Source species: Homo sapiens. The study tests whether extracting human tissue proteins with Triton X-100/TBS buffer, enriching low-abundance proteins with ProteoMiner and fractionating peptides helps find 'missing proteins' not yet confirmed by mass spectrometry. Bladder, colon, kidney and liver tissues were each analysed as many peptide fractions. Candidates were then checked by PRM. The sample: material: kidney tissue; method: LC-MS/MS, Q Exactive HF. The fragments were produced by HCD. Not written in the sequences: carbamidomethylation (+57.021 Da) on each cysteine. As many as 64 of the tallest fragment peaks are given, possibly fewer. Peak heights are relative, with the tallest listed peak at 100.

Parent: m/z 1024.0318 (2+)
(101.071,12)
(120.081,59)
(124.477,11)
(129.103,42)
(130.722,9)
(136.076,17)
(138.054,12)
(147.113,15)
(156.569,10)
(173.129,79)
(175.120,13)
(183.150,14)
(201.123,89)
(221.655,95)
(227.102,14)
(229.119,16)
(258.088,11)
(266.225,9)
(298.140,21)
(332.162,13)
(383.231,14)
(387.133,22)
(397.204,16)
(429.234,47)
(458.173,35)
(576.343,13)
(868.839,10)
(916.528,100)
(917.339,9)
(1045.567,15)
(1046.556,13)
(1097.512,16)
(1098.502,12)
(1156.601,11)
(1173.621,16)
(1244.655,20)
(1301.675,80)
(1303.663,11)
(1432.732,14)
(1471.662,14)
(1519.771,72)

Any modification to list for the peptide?
No reportable modification.

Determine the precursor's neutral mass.
By the relation M = (m/z − 1.00728) × 2, M is 2046.049 Da.

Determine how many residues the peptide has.
A total of 19 residues.

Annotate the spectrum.
916.528 [y8]; 201.123 [b2]; 1301.675 [y12]; 173.129 [a2]; 1519.771 [y14]; 120.081 [imm(F)]; 429.234 [b4]; 1244.655 [y11]; 1173.621 [y10]; 229.119 [int(LD)]; 1045.567 [y9]; 1432.732 [y13]; 227.102 [int(EP)]; 576.343 [y5]; 101.071 [imm(Q)]; 1156.601 [y10-NH3]

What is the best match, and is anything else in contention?
SILDVSMGAQEPSRPLFSL - 99%

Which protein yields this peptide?
Tumor necrosis factor alpha-induced protein 2 (TNFAIP2, Q03169), residues 632 to 650.

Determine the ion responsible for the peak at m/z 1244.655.
At m/z 1244.655 the ion is y11, which denotes the last 11 residues (AQEPSRPLFSL), charge 1+.

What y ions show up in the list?
y5, y8, y9, y10, y11, y12, y13 and y14.

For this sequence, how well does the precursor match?
m/z (calc) = 1024.0301; error = +1.7 ppm.